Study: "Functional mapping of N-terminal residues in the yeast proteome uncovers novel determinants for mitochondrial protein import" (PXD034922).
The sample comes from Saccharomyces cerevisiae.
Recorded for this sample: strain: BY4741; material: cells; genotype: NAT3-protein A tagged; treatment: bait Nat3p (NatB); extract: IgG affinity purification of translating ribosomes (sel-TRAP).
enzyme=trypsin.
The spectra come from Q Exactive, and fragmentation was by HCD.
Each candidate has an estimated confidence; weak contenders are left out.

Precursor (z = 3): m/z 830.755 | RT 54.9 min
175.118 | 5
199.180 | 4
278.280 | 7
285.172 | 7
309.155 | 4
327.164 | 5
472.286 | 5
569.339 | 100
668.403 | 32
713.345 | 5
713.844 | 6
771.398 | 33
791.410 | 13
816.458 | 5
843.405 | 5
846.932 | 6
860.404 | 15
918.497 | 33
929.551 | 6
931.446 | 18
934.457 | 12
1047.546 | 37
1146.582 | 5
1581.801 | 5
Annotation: 175.12 is y1; 472.29 is y4; 569.34 is y5; 285.17 is y5^2; 668.40 is y6; 918.50 is y8; 1047.55 is y9; 860.40 is b7; 931.45 is b8; 771.40 is y14-18^2; 713.35 is b13-18^2; 713.84 is b13-17^2; 309.16 is PTQ-18 internal; 327.16 is PTQ internal
Proposed peptide: EKENPYVAPTQSVESYVPPSLR (90%)
Mods: none
Chemical formula: C111H172N28O37
Theoretical neutral mass: 2489.2438 Da
Intensity explained: 82%
Bonds covered: 8 of 21
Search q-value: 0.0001
Taxon: Saccharomyces cerevisiae
Precursor neutral mass: 2489.243 Da